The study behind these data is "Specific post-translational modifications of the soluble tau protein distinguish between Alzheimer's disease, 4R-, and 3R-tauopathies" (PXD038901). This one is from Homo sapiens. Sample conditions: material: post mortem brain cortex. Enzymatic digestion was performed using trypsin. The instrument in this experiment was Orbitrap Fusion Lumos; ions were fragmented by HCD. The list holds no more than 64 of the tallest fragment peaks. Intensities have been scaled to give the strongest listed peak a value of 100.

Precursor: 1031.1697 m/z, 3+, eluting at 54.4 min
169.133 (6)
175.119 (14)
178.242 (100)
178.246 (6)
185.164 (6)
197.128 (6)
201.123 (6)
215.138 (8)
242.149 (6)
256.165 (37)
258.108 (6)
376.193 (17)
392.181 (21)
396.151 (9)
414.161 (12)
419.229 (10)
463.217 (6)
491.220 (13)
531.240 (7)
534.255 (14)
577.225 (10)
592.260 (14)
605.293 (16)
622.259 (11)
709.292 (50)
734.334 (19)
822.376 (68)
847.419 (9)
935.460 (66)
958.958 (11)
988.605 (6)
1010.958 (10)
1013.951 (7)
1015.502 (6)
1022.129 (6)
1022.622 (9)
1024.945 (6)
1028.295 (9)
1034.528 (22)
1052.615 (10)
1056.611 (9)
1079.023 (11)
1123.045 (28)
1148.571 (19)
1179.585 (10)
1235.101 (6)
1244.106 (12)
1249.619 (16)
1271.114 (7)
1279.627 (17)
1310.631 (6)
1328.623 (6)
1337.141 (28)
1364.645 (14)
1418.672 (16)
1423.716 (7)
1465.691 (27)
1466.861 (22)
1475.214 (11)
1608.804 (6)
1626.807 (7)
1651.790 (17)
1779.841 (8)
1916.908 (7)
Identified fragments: 175.119 y1; 376.193 y3; 491.220 y4; 622.259 y5; 709.292 y6; 822.376 y7; 935.460 y8; 1034.528 y9; 1148.571 y10; 1249.619 y11; 1364.645 y12; 1465.691 y13; 1651.790 y15; 1779.841 y16; 1916.908 y17; 958.958 y17^2; 1015.502 y18^2; 1123.045 y20^2; 1179.585 y21^2; 1244.106 y22^2; 1279.627 y23^2; 1337.141 y24^2; 1418.672 y25^2; 1475.214 y26^2; 256.165 b2; 419.229 b3; 534.255 b4; 605.293 b5; 734.334 b6; 847.419 b7; 1626.807 b14; 1079.023 b19^2; 1235.101 y22-H2O^2; 1271.114 y23-NH3^2; 1328.623 y24-NH3^2; 1608.804 b14-H2O; 201.123 int IS; 242.149 int QI; 392.181 int LYD; 463.217 int LYDA
Interpretation: (carb)-VLYDAEISQIHQSVTDTNVILSMDNSR
Est. probability: 80%
Other candidates: something else (confidence 20%)
Measured neutral mass: 3090.487 Da